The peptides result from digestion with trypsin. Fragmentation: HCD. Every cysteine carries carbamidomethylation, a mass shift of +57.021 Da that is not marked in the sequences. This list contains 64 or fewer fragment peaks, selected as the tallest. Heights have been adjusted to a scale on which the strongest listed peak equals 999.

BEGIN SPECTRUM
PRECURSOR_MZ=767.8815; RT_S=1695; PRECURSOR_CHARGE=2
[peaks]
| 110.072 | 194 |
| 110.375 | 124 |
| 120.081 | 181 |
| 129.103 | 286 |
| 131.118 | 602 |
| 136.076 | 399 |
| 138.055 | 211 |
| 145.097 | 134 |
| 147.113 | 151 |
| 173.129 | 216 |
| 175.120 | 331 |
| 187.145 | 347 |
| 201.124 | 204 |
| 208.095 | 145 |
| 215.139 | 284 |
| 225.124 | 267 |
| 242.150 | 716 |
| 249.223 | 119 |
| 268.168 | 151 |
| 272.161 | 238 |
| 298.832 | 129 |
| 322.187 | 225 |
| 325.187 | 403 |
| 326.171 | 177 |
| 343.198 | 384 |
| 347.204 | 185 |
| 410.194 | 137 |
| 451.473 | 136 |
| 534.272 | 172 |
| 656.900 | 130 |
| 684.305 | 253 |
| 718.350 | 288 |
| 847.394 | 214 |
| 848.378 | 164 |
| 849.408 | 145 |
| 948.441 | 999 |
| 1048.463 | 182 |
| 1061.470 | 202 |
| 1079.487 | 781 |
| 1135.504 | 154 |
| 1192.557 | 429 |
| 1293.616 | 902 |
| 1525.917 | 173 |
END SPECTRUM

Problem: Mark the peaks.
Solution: 175.12 is y(1); 187.15 is TL-CO internal; 215.14 is TL internal; 225.12 is b(2)-NH3; 242.15 is b(2); 325.19 is b(3)-H2O; 326.17 is b(3)-NH3; 343.20 is b(3); 347.20 is y(3); 718.35 is y(6); 847.39 is y(7); 948.44 is y(8); 1061.47 is y(9)-H2O; 1079.49 is y(9); 1192.56 is y(10); 1293.62 is y(11)

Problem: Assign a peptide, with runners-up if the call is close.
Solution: LQTLMTENQETAR (99%)

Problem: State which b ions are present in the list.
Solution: b2 and b3.

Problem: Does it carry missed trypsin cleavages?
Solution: The peptide contains none.

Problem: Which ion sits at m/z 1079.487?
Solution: The peak at m/z 1079.487 is the ion y(9), which here means the last 9 residues (MTENQETAR), charge 1+.

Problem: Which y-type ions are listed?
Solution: y1, y3, y6, y7, y8, y9, y10 and y11.